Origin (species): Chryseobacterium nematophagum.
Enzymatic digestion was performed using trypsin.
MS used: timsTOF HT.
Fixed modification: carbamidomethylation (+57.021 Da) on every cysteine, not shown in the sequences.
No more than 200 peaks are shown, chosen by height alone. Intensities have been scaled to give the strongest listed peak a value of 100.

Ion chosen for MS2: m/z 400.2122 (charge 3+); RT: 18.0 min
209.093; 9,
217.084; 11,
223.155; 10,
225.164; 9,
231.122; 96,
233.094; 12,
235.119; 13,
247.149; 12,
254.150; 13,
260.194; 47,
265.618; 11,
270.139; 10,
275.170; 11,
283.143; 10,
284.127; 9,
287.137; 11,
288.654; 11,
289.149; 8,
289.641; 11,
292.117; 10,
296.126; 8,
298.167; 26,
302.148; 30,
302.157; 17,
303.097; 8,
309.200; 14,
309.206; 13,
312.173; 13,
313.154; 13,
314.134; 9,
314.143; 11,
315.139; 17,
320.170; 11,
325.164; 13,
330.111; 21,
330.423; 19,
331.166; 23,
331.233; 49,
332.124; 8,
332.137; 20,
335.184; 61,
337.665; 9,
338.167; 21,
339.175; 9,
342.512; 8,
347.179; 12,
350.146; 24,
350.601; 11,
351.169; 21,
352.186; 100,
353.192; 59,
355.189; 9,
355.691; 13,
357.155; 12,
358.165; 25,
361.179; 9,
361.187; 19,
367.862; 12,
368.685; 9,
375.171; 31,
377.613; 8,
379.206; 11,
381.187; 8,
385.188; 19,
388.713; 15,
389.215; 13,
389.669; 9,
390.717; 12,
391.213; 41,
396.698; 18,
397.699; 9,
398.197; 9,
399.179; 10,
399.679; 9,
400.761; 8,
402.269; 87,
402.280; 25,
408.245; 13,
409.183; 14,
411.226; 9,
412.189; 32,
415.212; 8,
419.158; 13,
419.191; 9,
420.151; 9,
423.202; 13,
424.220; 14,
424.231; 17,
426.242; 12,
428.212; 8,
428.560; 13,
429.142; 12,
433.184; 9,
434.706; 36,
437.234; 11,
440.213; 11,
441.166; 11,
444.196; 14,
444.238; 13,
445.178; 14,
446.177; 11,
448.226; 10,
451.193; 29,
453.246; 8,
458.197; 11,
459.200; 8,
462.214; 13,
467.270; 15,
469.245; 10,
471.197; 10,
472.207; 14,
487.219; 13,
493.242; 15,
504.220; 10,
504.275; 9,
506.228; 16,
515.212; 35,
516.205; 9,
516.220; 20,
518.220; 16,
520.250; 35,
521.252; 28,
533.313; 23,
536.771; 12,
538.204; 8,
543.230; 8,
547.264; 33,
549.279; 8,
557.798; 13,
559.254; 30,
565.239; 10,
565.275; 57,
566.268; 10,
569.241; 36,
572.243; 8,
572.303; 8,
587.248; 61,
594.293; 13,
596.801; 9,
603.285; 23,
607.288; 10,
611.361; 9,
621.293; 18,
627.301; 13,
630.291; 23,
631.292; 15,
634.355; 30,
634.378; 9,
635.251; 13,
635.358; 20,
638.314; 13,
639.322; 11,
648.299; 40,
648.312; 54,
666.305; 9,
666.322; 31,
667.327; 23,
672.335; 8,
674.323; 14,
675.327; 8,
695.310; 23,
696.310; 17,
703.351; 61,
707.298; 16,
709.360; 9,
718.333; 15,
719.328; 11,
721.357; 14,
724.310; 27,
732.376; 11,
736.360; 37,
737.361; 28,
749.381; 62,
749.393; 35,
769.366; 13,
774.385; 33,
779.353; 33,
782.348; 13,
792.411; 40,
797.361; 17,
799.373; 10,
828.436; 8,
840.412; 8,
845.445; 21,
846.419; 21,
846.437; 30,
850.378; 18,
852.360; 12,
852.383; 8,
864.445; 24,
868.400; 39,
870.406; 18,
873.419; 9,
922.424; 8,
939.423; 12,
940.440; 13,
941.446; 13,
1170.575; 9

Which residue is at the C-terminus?
K, that is, lysine.

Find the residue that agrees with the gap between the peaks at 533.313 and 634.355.
The observed gap, 101.042, agrees with the residue mass of threonine (T), 101.048.

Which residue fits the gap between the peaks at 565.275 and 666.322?
Gap of 101.047 observed, consistent with residue mass 101.048 for threonine (T).

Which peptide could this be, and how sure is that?
SKHPDTMAAIK (0.99)

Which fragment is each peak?
  260.194 y(2)
  331.233 y(3)
  402.269 y(4)
  533.313 y(5)
  634.355 y(6)
  749.381 y(7)
  846.437 y(8)
  565.275 b(5)
  283.143 b(5) 2+
  666.322 b(6)
  797.361 b(7)
  868.400 b(8)
  434.706 b(8) 2+
  939.423 b(9)
  828.436 y(8)-H2O
  415.212 y(8)-NH3 2+
  335.184 b(3)-H2O
  547.264 b(5)-H2O
  648.312 b(6)-H2O
  779.353 b(7)-H2O
  850.378 b(8)-H2O
  922.424 b(9)-NH3
  769.366 a(7)
  296.126 internal PDT-H2O
  314.134 internal PDT
  350.146 internal HPD
  375.171 internal TMAA
  419.158 internal DTMA
  451.193 internal HPDT
  587.248 internal PDTMAA
  635.358 y(6) isotope
  667.327 b(6) isotope